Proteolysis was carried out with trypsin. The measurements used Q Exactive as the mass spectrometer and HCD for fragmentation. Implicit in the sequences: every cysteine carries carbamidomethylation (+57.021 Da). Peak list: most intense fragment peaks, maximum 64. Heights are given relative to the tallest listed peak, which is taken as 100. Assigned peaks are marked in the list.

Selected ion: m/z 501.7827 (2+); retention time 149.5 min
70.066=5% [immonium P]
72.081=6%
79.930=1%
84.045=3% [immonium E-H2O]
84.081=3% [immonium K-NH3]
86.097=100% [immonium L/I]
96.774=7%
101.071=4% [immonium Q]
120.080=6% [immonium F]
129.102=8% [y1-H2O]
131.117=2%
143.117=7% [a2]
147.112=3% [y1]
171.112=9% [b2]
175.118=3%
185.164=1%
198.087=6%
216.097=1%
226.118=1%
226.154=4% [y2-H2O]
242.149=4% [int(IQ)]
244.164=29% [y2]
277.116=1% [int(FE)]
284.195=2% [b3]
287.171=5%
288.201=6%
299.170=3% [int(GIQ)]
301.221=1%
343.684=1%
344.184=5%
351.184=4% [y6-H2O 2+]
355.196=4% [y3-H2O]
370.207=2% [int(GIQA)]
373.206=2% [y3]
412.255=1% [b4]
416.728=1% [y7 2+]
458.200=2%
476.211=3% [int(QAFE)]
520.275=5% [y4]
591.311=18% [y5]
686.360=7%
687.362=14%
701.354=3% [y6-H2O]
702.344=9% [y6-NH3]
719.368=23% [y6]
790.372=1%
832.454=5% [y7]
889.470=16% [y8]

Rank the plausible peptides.
#1 LGIQAFEPK (0.99)

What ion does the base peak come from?
The ion immonium L/I gives the peak at m/z 86.097; it corresponds to the immonium ion of leucine or isoleucine.

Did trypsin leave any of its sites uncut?
No.